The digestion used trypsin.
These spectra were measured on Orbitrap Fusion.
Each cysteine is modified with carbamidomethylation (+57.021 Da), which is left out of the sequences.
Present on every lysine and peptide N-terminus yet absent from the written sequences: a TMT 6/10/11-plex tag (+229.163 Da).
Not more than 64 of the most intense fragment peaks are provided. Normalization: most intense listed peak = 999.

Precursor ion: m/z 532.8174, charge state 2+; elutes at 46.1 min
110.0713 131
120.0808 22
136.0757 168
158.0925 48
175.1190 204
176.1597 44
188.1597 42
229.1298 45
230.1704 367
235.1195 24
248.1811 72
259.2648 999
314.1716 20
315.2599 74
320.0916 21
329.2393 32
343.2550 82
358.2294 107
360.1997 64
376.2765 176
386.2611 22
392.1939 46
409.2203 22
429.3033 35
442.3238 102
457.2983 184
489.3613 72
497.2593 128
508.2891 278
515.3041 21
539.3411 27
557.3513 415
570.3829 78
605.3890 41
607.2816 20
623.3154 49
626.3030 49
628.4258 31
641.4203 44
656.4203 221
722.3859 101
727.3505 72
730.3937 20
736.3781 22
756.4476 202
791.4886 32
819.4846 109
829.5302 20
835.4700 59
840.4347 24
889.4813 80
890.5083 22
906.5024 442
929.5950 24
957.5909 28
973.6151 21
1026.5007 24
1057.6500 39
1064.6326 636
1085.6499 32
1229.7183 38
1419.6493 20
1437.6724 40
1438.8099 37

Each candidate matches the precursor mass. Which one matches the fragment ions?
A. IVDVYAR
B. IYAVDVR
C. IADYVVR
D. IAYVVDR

Select A (IVDVYAR). Matching b and y ions: 10 for A, 4 for B, 4 for C and 4 for D.

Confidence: high
Peak annotations:
ion	m/z
imm(Y)	136.08
y1-NH3	158.09
y1	175.12
y2-NH3	229.13
intact tag	230.17
internal VDV	314.17
a1	315.26
b1	343.26
y3-NH3	392.19
y3	409.22
b2	442.32
y4	508.29
b3-H2O	539.34
b3	557.35
y5	623.32
a4	628.43
b4	656.42
y6	722.39
a5	791.49
b5	819.48
p	1064.63